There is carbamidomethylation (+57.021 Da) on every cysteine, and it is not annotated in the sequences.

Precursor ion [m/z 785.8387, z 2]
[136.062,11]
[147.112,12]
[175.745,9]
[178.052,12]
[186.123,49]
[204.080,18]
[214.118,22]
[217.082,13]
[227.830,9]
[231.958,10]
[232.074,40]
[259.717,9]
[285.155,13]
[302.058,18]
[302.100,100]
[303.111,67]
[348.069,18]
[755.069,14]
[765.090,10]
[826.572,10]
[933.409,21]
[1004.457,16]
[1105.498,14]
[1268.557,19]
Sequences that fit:
1. CAAYTAVDAAEDEGK, probable, 90%
Formula: C64H99N17O27S
Calculated mass: 1569.6617 Da
Share of listed intensity explained: 66%
Source protein: dTDP-4-dehydrorhamnose reductase (BSQ49_04025, A0A3Q8C941)
Protein positions: 57-71
Species: Liquorilactobacillus hordei
Specificity: one end was not made by the enzyme
Order not fixed by the main ion series: C1-A2, V7-G14
Peak annotations:
147.112,y1
933.409,y9
1004.457,y10
1105.498,y11
1268.557,y12
232.074,b2
303.111,b3
186.123,y2-H2O
204.080,a2
302.100,int(DEG)

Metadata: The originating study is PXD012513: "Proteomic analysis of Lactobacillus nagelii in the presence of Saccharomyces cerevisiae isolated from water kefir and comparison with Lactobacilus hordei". Cleaved with trypsin. Precursors were fragmented using HCD; instrument: Q Exactive HF.